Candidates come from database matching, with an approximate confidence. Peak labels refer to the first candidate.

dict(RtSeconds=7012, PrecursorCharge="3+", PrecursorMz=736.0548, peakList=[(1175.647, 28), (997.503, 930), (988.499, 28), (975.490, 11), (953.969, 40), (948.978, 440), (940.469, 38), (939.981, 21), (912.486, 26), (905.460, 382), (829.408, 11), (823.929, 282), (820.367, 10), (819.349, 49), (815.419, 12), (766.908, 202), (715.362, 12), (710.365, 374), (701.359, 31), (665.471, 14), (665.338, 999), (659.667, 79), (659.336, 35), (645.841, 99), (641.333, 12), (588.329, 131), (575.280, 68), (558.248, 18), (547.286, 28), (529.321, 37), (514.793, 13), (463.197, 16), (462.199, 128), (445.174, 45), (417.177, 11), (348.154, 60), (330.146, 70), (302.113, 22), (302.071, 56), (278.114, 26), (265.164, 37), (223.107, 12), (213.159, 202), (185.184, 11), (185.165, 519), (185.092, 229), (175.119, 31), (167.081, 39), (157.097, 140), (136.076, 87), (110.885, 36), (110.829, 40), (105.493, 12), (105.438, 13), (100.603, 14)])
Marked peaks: 136.076 is imm(Y); 157.097 is int. PS-CO; 167.081 is int. PS-H2O; 175.119 is y1; 185.092 is int. PS; 185.165 is a2; 213.159 is b2; 265.164 is y4++; 278.114 is int. YN; 330.146 is int. PSY-H2O; 348.154 is int. PSY; 462.199 is int. PSYN; 514.793 is y9++; 529.321 is y4; 575.280 is int. PSYNI; 588.329 is y10++; 641.333 is y5-NH3; 645.841 is y11++; 665.338 is y17+++; 701.359 is y12-H2O++; 710.365 is y12++; 766.908 is y13++; 815.419 is y14-NH3++; 823.929 is y14++; 905.460 is y15++; 912.486 is y8-NH3; 940.469 is y16-NH3++; 948.978 is y16++; 988.499 is y17-H2O++; 997.503 is y17++; 1175.647 is y10
Candidates, best first:
1. LVPSYNIEDFVASLETPRR - 0.99
Mods: none
Formula: C99H156N26O31
Monoisotopic mass: 2205.1430 Da
Mass error: -0.2 ppm
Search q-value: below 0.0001
Organism: Liquorilactobacillus hordei
Measured neutral mass: 2205.143 Da
Order taken from the database: L1-V2, V11-E15, T16-R18

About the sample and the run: Label-free proteomics of water kefir lactic acid bacteria (Lactobacillus nagelii and Lactobacillus hordei) grown alone or in co-culture with Saccharomyces cerevisiae, to predict metabolic exchange between bacteria and yeast. Cultures were grown in water kefir medium for 10 h in triplicate; this dataset holds a single-culture L. hordei run. Recorded for this sample: organism: Liquorilactobacillus hordei; strain: TMW 1.1822; material: whole culture cells; treatment: none (single culture); time: 10 hour; medium: water kefir medium. The digestion used trypsin. Spectra from Q Exactive HF, fragmentation method HCD.